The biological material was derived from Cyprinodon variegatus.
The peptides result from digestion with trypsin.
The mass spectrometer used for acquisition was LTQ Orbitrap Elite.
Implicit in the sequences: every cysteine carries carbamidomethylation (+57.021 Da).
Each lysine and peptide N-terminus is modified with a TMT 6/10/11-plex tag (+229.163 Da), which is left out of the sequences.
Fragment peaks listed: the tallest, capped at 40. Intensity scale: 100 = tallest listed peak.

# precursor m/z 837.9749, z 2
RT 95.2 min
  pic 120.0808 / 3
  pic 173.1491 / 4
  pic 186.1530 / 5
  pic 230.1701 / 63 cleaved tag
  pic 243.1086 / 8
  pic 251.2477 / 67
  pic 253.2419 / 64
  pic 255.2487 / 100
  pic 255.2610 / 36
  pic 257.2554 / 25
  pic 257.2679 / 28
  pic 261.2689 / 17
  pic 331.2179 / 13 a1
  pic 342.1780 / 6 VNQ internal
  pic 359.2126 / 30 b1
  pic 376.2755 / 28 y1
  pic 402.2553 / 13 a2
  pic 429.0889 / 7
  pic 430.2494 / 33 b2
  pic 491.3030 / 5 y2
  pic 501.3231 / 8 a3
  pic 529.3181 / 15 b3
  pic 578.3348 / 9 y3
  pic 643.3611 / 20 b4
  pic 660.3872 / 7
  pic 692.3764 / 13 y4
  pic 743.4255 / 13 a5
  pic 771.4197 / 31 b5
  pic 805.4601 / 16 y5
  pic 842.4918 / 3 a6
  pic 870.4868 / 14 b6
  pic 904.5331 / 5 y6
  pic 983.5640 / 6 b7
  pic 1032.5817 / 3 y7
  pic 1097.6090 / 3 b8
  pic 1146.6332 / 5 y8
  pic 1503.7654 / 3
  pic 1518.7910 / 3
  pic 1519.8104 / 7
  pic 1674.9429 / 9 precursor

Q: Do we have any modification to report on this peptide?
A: No, there is none to report.

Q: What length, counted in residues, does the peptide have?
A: Length: 11 residues.

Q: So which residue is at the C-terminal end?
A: Lysine, symbol K.

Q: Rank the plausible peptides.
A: EAVNQVLNSDK
Est. probability: 99%

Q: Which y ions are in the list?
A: y1, y2, y3, y4, y5, y6, y7 and y8.